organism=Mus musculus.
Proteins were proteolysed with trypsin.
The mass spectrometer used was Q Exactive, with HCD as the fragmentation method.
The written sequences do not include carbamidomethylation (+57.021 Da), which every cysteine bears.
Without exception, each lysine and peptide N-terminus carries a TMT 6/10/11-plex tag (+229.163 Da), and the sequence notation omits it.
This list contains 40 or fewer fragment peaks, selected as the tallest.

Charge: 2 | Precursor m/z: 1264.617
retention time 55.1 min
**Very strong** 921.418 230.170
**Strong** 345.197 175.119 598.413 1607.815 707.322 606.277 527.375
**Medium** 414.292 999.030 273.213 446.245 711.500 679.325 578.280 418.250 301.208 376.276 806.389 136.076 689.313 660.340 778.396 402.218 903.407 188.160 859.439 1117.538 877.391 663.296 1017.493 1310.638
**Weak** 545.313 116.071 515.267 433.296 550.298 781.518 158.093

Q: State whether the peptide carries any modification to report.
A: Negative.

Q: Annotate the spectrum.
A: {"175.119": "y1+", "550.298": "y4+", "1310.638": "y10+", "1607.815": "y13+", "345.197": "b1+", "446.245": "b2+", "606.277": "b3+", "707.322": "b4+", "806.389": "b5+", "921.418": "b6+", "1117.538": "b8+", "158.093": "y1-NH3+", "689.313": "b4-H2O+", "903.407": "b6-H2O+", "418.250": "a2+", "578.280": "a3+", "679.325": "a4+", "778.396": "a5+", "136.076": "imm. Y", "230.170": "cleaved tag"}

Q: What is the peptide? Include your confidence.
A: DTCTVDPVTNQNLQYFLDR, 99%

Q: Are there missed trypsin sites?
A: Missed cleavages: none.

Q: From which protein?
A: [Pyruvate dehydrogenase (acetyl-transferring)] kinase isozyme 4, mitochondrial (Pdk4, O70571), residues 143 to 161.

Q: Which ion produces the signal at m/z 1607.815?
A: The peak at m/z 1607.815 is y13+: the last 13 residues (PVTNQNLQYFLDR), charge 1+.

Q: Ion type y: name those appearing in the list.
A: y1, y4, y10 and y13.